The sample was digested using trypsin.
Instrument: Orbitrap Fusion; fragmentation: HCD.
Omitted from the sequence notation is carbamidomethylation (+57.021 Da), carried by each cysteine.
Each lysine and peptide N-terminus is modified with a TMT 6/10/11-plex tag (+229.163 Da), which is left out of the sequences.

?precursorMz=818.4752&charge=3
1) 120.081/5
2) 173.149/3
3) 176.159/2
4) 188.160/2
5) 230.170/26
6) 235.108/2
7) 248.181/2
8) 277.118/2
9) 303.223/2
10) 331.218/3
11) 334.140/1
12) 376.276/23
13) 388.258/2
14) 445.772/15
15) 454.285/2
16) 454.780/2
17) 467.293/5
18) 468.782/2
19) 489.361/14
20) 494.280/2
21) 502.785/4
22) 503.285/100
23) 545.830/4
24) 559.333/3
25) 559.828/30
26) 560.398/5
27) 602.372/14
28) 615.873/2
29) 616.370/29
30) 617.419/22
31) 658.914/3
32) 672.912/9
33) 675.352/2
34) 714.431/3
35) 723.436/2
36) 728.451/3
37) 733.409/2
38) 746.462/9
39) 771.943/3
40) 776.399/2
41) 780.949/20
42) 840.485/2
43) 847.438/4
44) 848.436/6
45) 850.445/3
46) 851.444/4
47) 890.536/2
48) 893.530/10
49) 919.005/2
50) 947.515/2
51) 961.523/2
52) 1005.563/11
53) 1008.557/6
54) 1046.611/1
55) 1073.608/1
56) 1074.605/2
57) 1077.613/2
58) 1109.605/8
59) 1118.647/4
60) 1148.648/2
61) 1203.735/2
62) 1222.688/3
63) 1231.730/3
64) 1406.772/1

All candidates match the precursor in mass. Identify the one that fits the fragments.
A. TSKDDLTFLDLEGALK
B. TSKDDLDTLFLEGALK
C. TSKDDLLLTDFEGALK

C, which is TSKDDLLLTDFEGALK. Tally of matched b and y ions: 15 for A, 15 for B and 24 for C.

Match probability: 0.99
Assignments:
| m/z | ion |
|---|---|
| 503.285 | b5^2+ |
| 559.828 | b6^2+ |
| 616.370 | b7^2+ |
| 230.170 | whole tag |
| 376.276 | y1 |
| 617.419 | y4 |
| 780.949 | b10^2+ |
| 445.772 | b4^2+ |
| 489.361 | y2 |
| 1005.563 | b5 |
| 893.530 | y6 |
| 672.912 | b8^2+ |
| 746.462 | y5 |
| 1109.605 | y8 |
| 1008.557 | y7 |
| 120.081 | imm. F |
| 560.398 | y3 |
| 1118.647 | b6 |
| 771.943 | b10-18^2+ |
| 1222.688 | y9 |
| 1231.730 | b7 |
| 331.218 | b1 |
| 714.431 | b9-18^2+ |
| 728.451 | y5-18 |
| 890.536 | b4 |
| 723.436 | b9^2+ |
| 494.280 | b5-18^2+ |
| 1203.735 | a7 |
| 919.005 | b12^2+ |
| 277.118 | int. FE |
| 947.515 | b13^2+ |
| 303.223 | a1 |
| 388.258 | b3^2+ |
| 675.352 | int. SKDD |
| 334.140 | int. FEG |